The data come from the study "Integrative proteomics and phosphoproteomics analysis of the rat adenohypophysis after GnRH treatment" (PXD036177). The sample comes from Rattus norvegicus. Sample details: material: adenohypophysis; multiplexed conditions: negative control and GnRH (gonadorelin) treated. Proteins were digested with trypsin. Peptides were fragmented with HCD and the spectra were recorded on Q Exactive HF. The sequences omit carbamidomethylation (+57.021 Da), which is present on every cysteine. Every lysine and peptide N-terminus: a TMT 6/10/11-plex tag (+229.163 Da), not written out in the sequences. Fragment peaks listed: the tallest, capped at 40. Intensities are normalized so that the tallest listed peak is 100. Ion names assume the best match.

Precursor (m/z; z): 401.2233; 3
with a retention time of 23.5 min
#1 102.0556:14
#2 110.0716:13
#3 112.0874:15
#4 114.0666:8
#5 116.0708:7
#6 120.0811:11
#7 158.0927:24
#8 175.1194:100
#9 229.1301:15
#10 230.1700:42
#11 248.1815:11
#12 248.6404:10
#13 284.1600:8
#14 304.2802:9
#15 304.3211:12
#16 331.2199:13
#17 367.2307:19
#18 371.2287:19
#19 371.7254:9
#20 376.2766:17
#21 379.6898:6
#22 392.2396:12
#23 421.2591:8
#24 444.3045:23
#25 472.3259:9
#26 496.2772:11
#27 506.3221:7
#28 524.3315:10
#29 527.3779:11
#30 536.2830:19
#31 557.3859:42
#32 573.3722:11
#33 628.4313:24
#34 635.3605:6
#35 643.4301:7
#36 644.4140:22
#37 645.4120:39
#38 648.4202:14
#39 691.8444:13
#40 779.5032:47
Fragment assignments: 175.1194 -> y1 +R | 421.2591 -> y3 +VF | 536.2830 -> y4 +D | 635.3605 -> y5 +V | 367.2307 -> b1 +H | 496.2772 -> b2 +E | 248.6404 -> b2++ | 284.1600 -> b3++ +A | 158.0927 -> y1-NH3 | 102.0556 -> imm E | 110.0716 -> imm H | 112.0874 -> imm R-NH3 | 120.0811 -> imm F | 230.1700 -> tag ion
Peptide matches:
1. HEAVDVFR, 99%
Modified residues: only the fixed ones
Elemental formula: C51[13C]4H85N14[15N]O15
Calculated mass: 1200.6454 Da
Precursor mass error: +2.2 ppm
Share of listed intensity explained: 42%
Backbone bonds with an ion: 6 of 7
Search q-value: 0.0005
Protein match: DNA 3'-5' helicase (Wrn, A0ABK0KWG5)
Residues: 412-419
Protein's organism: Rattus norvegicus
Neutral mass: 1200.648 Da